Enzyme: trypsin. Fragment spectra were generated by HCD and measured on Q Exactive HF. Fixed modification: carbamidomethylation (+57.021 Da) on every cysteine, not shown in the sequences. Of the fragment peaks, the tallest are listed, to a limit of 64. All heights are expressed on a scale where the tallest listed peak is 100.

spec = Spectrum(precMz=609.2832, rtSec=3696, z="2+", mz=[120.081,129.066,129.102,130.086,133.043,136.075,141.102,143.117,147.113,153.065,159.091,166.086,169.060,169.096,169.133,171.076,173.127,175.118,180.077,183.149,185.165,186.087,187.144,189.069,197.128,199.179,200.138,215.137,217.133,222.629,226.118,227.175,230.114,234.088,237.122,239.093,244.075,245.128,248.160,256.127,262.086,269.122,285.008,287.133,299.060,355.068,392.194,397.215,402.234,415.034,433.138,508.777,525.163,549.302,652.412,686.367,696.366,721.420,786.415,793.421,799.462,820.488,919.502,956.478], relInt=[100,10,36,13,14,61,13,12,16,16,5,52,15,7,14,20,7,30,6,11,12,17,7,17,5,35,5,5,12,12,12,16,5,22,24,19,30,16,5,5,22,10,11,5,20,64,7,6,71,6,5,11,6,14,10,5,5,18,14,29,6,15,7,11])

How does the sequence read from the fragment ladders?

From precursor m/z 609.2832 and charge 2+, the neutral mass comes to 1216.552 Da.

y series | from C-terminus | start H2O + H+ (19.018):
y1 147.113: +128.095 = K
y2 248.160: +101.047 = T
y4 402.234: +154.074 = a gap that could be G + P
y5 549.302: +147.068 = F
y6 696.366: +147.064 = F
y7 793.421: +97.055 = P
y8 956.478: +163.057 = Y
MH+ minus the last y ion: 261.08 = a gap that could be C(+57.02) + T, or M(+15.99) + N

Together the steps give [261.08]YPFF[154.074]TK, with each open stretch written as its mass.

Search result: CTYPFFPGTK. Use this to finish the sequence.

261.08 Da is C(cam)T, whose residues add up to 261.078.
154.074 Da is PG, whose residues add up to 154.074.
Peptide mass: 1216.559 Da (calculated).

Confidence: 0.99
Peak identities: 147.113 -> y1+ | 248.160 -> y2+ | 402.234 -> y4+ | 549.302 -> y5+ | 696.366 -> y6+ | 793.421 -> y7+ | 397.215 -> y7++ | 956.478 -> y8+ | 262.086 -> b2+ | 129.102 -> y1-H2O+ | 130.086 -> y1-NH3+ | 244.075 -> b2-H2O+ | 133.043 -> a1+ | 234.088 -> a2+ | 256.127 -> internal PGT | 392.194 -> internal PFF | 120.081 -> imm F | 136.075 -> imm Y